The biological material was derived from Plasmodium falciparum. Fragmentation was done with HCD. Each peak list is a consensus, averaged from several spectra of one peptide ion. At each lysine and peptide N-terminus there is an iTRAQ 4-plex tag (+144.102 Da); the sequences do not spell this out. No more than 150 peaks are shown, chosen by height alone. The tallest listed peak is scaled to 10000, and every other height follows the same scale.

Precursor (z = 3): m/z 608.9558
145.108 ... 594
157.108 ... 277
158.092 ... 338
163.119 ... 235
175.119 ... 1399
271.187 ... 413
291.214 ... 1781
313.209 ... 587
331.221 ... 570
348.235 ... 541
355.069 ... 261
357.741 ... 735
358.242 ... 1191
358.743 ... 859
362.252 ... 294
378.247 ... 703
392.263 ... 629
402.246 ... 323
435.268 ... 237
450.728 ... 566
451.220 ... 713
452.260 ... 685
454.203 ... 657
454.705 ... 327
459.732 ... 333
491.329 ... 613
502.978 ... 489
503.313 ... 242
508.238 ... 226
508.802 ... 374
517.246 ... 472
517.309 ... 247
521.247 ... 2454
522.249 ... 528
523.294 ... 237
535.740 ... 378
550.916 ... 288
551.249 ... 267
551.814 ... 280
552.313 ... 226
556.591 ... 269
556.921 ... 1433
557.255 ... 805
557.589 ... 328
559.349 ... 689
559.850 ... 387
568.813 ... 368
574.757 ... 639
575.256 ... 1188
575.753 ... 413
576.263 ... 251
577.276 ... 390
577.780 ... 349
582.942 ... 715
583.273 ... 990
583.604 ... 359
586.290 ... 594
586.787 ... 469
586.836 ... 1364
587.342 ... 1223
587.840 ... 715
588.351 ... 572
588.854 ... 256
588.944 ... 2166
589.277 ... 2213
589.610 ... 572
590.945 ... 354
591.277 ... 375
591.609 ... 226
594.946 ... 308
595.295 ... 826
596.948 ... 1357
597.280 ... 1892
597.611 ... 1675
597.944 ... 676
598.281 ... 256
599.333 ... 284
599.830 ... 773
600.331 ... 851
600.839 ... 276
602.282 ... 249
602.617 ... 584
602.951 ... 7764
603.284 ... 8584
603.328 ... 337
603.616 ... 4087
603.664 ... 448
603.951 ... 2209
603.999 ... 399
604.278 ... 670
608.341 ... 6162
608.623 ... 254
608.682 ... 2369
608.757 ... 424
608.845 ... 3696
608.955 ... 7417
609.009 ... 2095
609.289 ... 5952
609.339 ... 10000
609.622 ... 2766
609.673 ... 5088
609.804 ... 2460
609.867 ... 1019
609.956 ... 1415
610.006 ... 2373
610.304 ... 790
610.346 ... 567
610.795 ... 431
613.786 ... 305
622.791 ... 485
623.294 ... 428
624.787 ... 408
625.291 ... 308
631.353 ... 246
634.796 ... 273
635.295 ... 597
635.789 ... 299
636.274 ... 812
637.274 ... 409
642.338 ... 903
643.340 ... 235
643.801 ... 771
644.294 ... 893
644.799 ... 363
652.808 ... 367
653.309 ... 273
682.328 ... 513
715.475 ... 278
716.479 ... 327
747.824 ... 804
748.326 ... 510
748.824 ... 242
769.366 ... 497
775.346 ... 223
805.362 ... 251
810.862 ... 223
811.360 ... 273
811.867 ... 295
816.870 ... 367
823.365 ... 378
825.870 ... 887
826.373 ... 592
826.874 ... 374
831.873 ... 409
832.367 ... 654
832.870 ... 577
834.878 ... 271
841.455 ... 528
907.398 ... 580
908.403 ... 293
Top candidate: NFDDRDQNVMDRR
How sure: firm
Mods: only the fixed ones | Calculated mass: 1823.8455 Da | Explained intensity: 41% | Residues whose order the peaks leave open: N1-D3, Q7-N8, M10-D11
Explained peaks:
- cleaved tag, 145.11
- y1-H2O, 157.11
- y1-NH3, 158.09
- y1, 175.12
- y2-H2O, 313.21
- y2, 331.22
- y7-H2O^2+, 450.73
- y7-NH3^2+, 451.22
- b6^2+, 454.20
- b6^2+ isotope, 454.71
- y7^2+, 459.73
- y8-H2O^2+, 508.24
- y8^2+, 517.25
- b3, 521.25
- b3 isotope, 522.25
- b8^2+, 575.26
- b8^2+ isotope, 575.75
- b8^2+ 2nd isotope, 576.26
- y9-H2O^2+, 586.29
- y9-H2O^2+ isotope, 586.79
- y9^2+, 595.30
- prec-H2O^3+, 602.95
- prec-H2O^3+ isotope, 603.28
- prec-H2O^3+ 2nd isotope, 603.62
- prec-H2O^3+ 3rd isotope, 603.95
- prec^3+, 608.96
- prec^3+ isotope, 609.29
- prec^3+ 2nd isotope, 609.62
- b9^2+, 624.79
- b9^2+ isotope, 625.29
- b4, 636.27
- b4 isotope, 637.27
- y10-H2O^2+, 643.80
- y10-NH3^2+, 644.29
- y10-NH3^2+ isotope, 644.80
- y10^2+, 652.81
- y10^2+ isotope, 653.31
- b11^2+, 747.82
- b11^2+ isotope, 748.33
- b11^2+ 2nd isotope, 748.82
- b5-NH3, 775.35
- b12-H2O^2+, 816.87
- b12^2+, 825.87
- b12^2+ isotope, 826.37
- b12^2+ 2nd isotope, 826.87
- b6, 907.40
- b6 isotope, 908.40